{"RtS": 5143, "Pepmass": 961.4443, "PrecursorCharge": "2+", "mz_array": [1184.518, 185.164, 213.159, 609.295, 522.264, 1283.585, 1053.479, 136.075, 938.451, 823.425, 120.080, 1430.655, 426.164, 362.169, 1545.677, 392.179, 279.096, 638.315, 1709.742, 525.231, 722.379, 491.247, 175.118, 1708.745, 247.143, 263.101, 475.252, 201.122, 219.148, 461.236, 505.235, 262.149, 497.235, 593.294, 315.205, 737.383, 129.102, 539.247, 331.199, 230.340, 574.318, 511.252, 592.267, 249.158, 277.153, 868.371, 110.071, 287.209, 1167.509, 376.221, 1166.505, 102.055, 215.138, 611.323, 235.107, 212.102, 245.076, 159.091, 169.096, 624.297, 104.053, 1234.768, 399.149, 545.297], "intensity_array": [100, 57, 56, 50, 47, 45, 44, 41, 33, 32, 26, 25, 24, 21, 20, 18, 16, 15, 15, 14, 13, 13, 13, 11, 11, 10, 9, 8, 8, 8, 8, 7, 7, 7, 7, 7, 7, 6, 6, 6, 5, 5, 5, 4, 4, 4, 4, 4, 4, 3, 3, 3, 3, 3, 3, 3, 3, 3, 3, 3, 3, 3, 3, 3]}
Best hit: VLYDFVMDDTISPYSR picked at isotope +1 - tentative, 40%
Labelled peaks: 104.053 [M immonium]; 120.080 [F immonium]; 136.075 [Y immonium]; 175.118 [y1]; 185.164 [a2]; 201.122 [int IS]; 213.159 [b2]; 215.138 [int TI]; 219.148 [int FV-CO]; 235.107 [int DF-CO]; 247.143 [int FV]; 249.158 [int LY-CO]; 262.149 [y2]; 263.101 [int DF]; 277.153 [int LY]; 279.096 [int YD]; 362.169 [int DFV]; 376.221 [b3]; 392.179 [int LYD]; 426.164 [int YDF]; 461.236 [int ISPY]; 491.247 [b4]; 505.235 [y4-NH3]; 522.264 [y4]; 525.231 [int YDFV]; 539.247 [int LYDF]; 592.267 [y5-NH3]; 609.295 [y5]; 638.315 [b5]; 722.379 [y6]; 737.383 [b6]; 823.425 [y7]; 938.451 [y8]; 1053.479 [y9]; 1166.505 [y10-H2O]; 1167.509 [y10-H2O+i]; 1184.518 [y10]; 1283.585 [y11]; 1430.655 [y12]; 1545.677 [y13]; 1708.745 [y14]; 1709.742 [y14+i]

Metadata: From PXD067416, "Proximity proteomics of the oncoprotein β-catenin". The sample derives from Homo sapiens. Sample details: strain: HEK293T; material: cells, streptavidin pull-down of biotinylated proteins; treatment: biotin; dose: 500 µM biotin; time: 3 h biotin labelling; medium: DMEM with 10% fetal bovine serum. enzyme=trypsin. Peptides were fragmented with HCD and the spectra were recorded on LTQ Orbitrap Velos.